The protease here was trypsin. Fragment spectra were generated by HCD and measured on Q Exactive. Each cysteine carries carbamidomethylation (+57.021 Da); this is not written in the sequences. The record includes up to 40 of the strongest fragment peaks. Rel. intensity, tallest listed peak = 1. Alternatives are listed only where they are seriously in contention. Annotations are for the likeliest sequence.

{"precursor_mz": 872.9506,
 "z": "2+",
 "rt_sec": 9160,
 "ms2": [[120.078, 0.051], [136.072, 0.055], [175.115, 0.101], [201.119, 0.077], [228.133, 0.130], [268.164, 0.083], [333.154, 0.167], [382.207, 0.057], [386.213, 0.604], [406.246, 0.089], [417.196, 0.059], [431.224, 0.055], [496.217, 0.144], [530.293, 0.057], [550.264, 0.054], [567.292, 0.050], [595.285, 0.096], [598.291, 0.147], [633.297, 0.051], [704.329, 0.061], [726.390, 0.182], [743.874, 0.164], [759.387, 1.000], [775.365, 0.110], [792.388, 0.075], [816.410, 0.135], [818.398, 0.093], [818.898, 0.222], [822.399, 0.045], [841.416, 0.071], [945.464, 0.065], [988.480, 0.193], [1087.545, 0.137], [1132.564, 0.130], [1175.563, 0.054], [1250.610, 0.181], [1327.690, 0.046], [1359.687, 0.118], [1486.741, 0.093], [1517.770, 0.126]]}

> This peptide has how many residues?
15 amino acid residues.

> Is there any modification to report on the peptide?
None to report.

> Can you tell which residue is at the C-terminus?
That is arginine (R).

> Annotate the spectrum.
759.387 y13 2+, 386.213 y3, 988.480 y8, 726.390 y6, 1250.610 y10, 598.291 y5, 1087.545 y9, 816.410 y14 2+, 228.133 b2, 1517.770 y13, 1359.687 b12, 268.164 internal PGL, 841.416 y7, 530.293 internal PGLYV, 382.207 b4, 431.224 internal PGLY

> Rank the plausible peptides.
INPGLYVFDKPDPNR
Assignment confidence: 99%

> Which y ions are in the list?
y3, y5, y6, y7, y8, y9, y10, y13 and y14.

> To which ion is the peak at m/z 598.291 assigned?
The signal at m/z 598.291 is annotated y5: the last 5 residues (PDPNR), charge 1+.